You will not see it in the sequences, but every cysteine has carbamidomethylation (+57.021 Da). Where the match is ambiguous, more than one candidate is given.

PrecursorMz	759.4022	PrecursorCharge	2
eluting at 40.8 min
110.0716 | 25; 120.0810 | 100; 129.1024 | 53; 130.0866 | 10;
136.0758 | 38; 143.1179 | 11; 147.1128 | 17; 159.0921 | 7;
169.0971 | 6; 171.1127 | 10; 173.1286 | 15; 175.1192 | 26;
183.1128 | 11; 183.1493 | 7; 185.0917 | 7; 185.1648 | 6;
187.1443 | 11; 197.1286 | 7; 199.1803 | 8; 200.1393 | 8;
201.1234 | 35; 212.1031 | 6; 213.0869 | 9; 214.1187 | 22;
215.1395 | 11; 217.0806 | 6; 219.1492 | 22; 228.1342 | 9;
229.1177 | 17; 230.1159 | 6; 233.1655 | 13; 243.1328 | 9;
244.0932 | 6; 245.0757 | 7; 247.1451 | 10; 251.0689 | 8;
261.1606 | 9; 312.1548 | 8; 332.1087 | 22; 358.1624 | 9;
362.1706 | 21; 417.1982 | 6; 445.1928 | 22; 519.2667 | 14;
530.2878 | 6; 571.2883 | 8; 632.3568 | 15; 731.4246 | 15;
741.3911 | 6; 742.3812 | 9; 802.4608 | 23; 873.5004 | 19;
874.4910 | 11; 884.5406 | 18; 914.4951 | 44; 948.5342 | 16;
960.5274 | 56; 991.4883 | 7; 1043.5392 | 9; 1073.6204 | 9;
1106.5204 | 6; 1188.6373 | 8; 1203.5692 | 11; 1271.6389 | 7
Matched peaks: imm(W) at 159.0921, a2 at 173.1286, y1 at 175.1192, b2-H2O at 183.1128, b2 at 201.1234, SAA-H2O internal at 212.1031, SAA internal at 230.1159, b3-H2O at 312.1548, SED internal at 332.1087, EDI internal at 358.1624, a4 at 417.1982, b4 at 445.1928, y4 at 519.2667, y5 at 632.3568, y6 at 731.4246, y7 at 802.4608, y8 at 873.5004, y9 at 960.5274, y10 at 1073.6204, y11 at 1188.6373
Candidate: ISEDISAAVISAWR (confidence 99%)
Molecular formula: C67H108N18O22
Error: +0.8 ppm
Explained intensity: 33%
Bond coverage: 10 of 13
Order not shown by the fragments: I1-S2, S11-W13

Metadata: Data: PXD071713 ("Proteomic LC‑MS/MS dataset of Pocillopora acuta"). The analysed material came from Pocillopora acuta. Conditions of this sample: material: whole larvae (pool of 10); time: stage 4 settler. The digest was prepared with trypsin. Acquired on Q Exactive HF with HCD.